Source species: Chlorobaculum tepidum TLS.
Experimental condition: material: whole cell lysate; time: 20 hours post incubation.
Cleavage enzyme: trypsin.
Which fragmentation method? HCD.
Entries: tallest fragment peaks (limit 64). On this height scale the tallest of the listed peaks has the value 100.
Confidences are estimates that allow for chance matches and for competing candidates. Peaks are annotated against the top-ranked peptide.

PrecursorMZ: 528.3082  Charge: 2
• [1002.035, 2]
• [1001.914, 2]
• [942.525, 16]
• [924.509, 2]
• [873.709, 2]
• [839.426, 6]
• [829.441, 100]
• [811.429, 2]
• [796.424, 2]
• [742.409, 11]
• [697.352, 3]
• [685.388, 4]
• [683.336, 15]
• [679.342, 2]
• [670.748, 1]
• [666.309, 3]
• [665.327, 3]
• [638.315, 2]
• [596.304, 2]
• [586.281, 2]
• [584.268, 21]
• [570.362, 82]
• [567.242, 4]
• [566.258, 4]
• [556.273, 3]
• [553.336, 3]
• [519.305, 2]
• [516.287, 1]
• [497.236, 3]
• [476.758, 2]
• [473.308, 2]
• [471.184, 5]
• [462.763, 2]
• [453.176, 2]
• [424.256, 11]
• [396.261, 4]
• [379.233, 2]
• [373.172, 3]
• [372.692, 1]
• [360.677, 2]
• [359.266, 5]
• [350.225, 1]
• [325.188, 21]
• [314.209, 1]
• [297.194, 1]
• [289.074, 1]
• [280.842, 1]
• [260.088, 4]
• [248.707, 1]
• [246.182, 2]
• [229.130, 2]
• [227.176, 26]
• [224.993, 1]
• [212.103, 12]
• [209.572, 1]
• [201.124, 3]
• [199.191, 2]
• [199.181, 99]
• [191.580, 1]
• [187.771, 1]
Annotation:
- y_2, 246.182
- y_3, 359.266
- y_4, 473.308
- y_5, 570.362
- y_6, 685.388
- y_7, 742.409
- y_8, 829.441
- y_9, 942.525
- b_2, 227.176
- b_3, 314.209
- b_7, 697.352
- y_5-NH3, 553.336
- y_8-H2O, 811.429
- y_9-H2O, 924.509
- y_9-H2O++, 462.763
- b_7-H2O, 679.342
- a_2, 199.181
- precursor-H2O++, 519.305
- int. LS, 201.124
- int. PN, 212.103
- int. SGD, 260.088
- int. PNL, 325.188
- int. LSGD, 373.172
- int. PNLV, 424.256
Assignment: LLSGDPNLVK 0.99
Chemical formula: C47H82N12O15
Monoisotopic mass: 1054.6023 Da
Precursor error: -0.4 ppm
Intensity explained: 79%
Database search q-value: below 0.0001
Species: Chlorobaculum tepidum
Order taken from the database: V9-K10